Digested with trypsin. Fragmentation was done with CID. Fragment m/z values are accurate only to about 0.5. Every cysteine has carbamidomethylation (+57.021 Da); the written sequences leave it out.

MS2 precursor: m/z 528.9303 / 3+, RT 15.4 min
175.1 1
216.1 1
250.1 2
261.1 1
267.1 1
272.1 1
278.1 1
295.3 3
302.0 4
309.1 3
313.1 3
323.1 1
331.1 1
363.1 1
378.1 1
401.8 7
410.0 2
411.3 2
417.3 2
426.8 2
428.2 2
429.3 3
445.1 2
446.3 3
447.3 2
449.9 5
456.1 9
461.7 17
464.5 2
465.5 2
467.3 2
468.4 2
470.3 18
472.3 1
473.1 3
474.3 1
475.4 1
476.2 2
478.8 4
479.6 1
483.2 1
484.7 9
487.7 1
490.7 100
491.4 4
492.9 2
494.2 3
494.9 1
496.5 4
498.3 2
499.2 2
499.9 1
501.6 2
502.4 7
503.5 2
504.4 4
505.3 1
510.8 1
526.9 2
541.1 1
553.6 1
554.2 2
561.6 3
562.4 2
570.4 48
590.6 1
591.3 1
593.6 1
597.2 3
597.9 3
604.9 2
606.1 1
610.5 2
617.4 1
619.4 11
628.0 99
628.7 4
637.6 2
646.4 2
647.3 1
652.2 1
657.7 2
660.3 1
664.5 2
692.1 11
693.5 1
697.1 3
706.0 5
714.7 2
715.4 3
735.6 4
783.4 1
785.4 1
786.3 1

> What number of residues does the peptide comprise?
Its length is 14 residues.

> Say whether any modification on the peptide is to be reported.
None to report.

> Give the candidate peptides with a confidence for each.
DSKDSLHANTANRR, 99%

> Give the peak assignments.
y7(2+) 401.8
b4 446.3
y8(2+) 470.3
b9(2+) 484.7
y13(3+) 490.7
y10(2+) 570.4
y11(2+) or b12(2+) 628.0
y12(2+) 692.1
b13(2+) 706.0
y13(2+) 735.6

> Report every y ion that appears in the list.
y7, y8, y10, y12 and y13.

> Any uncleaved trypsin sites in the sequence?
2, located after K3 and R13.

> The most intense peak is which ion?
Peak m/z 490.7 -> y13(3+): the last 13 residues (SKDSLHANTANRR), charge 3+.